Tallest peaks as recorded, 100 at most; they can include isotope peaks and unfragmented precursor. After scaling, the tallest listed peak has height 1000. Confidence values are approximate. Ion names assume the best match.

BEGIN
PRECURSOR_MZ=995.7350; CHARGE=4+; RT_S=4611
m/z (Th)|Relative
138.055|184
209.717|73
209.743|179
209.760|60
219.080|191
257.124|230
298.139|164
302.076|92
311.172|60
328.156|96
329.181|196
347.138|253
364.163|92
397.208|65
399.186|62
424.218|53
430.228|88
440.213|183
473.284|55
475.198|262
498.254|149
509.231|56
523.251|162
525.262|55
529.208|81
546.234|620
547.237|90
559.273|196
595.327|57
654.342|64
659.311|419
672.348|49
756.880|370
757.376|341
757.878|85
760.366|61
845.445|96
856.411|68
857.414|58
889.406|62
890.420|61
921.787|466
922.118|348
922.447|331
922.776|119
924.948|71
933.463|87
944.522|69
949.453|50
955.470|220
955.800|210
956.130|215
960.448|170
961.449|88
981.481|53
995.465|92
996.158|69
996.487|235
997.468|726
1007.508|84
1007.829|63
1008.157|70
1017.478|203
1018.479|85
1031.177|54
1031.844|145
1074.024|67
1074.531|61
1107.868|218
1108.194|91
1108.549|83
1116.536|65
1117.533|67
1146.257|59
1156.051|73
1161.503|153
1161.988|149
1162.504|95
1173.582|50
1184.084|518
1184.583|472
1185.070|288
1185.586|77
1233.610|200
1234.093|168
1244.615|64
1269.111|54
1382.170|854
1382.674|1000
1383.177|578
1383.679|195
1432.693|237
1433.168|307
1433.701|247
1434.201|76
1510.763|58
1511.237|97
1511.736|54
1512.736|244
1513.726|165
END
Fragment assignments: 473.284: y4, 845.445: y8, 944.522: y9, 1173.582: y11, 1244.615: y12, 856.411: y17++, 924.948: y18++, 1074.024: y21++, 1184.084: y23++, 1233.610: y24++, 1269.111: y25++, 1382.170: y27++, 921.787: y27+++, 1432.693: y28++, 955.470: y28+++, 1510.763: y30++, 1007.508: y30+++, 1031.177: y31+++, 219.080: b2, 347.138: b3, 475.198: b4, 546.234: b5, 659.311: b6, 760.366: b7, 889.406: b8, 960.448: b9, 1017.478: b10, 1116.536: b11, 1107.868: b33+++, 529.208: b5-NH3, 257.124: int QQ, 298.139: int PEA, 329.181: int AGVT, 397.208: int PEAV, 399.186: int TPEA, 547.237: b5 isotope, 922.118: y27+++ isotope, 922.447: y27+++ 2nd isotope, 922.776: y27+++ 3rd isotope, 955.800: y28+++ isotope, 956.130: y28+++ 2nd isotope, 961.449: b9 isotope, 1018.479: b10 isotope, 1074.531: y21++ isotope, 1108.194: b33+++ isotope, 1117.533: b11 isotope, 1184.583: y23++ isotope, 1382.674: y27++ isotope, 1383.177: y27++ 2nd isotope, 1383.679: y27++ 3rd isotope
Top hit: AM[+15.9949]QQAITEAGVTPEAVGYINAHGTATHANDVGESVAINR (confidence 99%)
Modifications: oxidation on M2; Chemical formula: C167H267N51O60S; Calculated monoisotopic mass: 3978.9130 Da; Cleavages seen: 23 of 38; Source protein: 3-oxoacyl-[acyl-carrier-protein] synthase 2 (BSQ49_03615, A0A3S6QND6); Protein positions: 280-318; Taxon: Liquorilactobacillus hordei; Precursor neutral mass: 3978.911 Da

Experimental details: Conditions of this sample: organism: Liquorilactobacillus hordei; strain: TMW 1.1822; material: whole culture cells; treatment: none (single culture); time: 10 hour; medium: water kefir medium. The proteins were cleaved with trypsin. Spectra were acquired by HCD fragmentation; the instrument was Q Exactive HF.